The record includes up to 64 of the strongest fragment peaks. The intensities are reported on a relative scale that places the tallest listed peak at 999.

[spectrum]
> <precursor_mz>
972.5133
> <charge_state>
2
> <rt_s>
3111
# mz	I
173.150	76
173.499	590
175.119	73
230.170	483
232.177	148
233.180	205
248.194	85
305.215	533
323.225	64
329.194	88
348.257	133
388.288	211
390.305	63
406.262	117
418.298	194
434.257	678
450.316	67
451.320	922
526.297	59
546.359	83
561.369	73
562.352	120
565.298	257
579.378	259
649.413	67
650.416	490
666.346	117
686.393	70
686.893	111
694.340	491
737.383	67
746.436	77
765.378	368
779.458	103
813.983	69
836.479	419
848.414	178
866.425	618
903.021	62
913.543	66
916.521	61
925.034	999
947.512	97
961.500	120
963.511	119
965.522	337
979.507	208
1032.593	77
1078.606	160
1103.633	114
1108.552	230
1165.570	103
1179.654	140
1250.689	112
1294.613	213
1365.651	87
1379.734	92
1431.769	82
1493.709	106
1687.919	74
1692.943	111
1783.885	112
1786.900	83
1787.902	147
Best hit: (tmtpro)-EMEATIEGEAQK(tmtpro)
Match confidence: confident
Close rivals: none in contention
Bond coverage: 11 of 11
Species: Rattus norvegicus
Precursor neutral mass: 1943.012 Da
Assignments:
305.215	intact tag
406.262	a1
434.257	b1
451.320	y1
561.369	y2-18
562.352	y2-17
565.298	b2
579.378	y2
650.416	y3
666.346	a3
694.340	b3
737.383	a4
765.378	b4
779.458	y4
836.479	y5
848.414	b5-18
866.425	b5
947.512	y6-18
961.500	b6-18
963.511	precursor-18^2
965.522	y6
979.507	b6
1078.606	y7
1108.552	b7
1165.570	b8
1179.654	y8
1250.689	y9
1294.613	b9
1365.651	b10
1379.734	y10
1493.709	b11

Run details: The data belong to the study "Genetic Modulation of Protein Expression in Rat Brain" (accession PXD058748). Species of origin: Rattus norvegicus. Sample details: material: whole brain. The proteins were cleaved with trypsin. The peptide ions were fragmented by HCD; the mass spectrometer was Orbitrap Fusion.